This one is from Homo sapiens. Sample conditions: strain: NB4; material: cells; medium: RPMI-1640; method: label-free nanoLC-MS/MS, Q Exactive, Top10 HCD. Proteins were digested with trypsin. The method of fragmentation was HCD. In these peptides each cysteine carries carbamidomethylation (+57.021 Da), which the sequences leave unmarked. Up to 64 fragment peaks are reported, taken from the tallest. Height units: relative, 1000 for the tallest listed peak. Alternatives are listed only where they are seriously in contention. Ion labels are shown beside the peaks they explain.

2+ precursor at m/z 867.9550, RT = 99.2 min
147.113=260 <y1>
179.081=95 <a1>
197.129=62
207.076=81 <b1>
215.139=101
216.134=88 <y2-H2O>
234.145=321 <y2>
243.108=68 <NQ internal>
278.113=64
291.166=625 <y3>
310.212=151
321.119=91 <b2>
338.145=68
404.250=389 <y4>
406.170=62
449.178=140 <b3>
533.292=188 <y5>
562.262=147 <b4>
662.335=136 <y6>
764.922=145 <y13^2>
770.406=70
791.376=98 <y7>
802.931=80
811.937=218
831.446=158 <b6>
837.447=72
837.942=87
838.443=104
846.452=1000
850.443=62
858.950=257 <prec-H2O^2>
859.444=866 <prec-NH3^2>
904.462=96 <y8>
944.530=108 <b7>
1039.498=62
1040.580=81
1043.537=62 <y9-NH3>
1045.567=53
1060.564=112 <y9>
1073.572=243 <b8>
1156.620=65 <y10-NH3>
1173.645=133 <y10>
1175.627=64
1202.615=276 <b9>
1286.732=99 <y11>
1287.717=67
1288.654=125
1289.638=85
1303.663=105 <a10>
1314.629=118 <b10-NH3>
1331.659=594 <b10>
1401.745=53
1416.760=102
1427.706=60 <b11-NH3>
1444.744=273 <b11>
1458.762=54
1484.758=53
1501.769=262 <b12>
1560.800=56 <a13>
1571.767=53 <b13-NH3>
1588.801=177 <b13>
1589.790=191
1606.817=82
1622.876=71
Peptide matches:
#1 (carb)-YNQLLRIEEELGSK | 99%
Formula: C75H123N21O26
Precursor error: +0.4 ppm
From protein: Alpha-enolase (ENO1, P06733)
Organism: Homo sapiens
Order taken from the database: none